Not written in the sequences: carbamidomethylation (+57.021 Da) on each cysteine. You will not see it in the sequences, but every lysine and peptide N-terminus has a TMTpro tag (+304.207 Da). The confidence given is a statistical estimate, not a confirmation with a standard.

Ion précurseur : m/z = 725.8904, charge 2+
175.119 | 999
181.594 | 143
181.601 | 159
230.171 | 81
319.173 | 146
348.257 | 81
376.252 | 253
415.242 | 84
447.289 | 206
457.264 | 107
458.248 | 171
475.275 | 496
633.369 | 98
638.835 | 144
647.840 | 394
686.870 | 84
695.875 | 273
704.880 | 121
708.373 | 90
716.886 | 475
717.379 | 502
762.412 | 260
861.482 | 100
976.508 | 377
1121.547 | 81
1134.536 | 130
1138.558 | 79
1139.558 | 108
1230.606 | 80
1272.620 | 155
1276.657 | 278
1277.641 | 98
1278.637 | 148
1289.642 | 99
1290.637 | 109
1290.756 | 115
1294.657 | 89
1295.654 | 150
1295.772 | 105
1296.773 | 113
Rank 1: AAWEVDSGRR
Reliability: near certain
PTMs: only the fixed ones
Calculated mass: 1449.7649 Da
Intensity explained: 62%
Protein: Medium-chain specific acyl-CoA dehydrogenase, mitochondrial (Acadm, P45952)
Organism: Mus musculus
Order not shown by the fragments: S7-R9
Ion assignments: 175.12: y1; 348.26: a1; 376.25: b1; 447.29: b2; 457.26: y4-H2O; 458.25: y4-NH3; 475.28: y4; 633.37: b3; 638.84: b9 2+; 716.89: precursor-H2O 2+; 717.38: precursor-NH3 2+; 762.41: b4; 861.48: b5; 976.51: b6; 1276.66: b9; 1277.64: b9 iso1; 1278.64: b9 iso2

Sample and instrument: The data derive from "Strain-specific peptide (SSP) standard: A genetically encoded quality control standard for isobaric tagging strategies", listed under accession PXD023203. The biological material was derived from Mus musculus. Sample details: material: liver; mixed channels: liver from 8 mouse strains (129S1/SvImJ, A/J, C57BL/6J, CAST/EiJ, NOD/ShiLtJ, NZO/HlLtJ, PWK/PhJ, WSB/EiJ). The peptides come from proteins digested with trypsin. Mass spectrometer Orbitrap Eclipse, fragmentation HCD.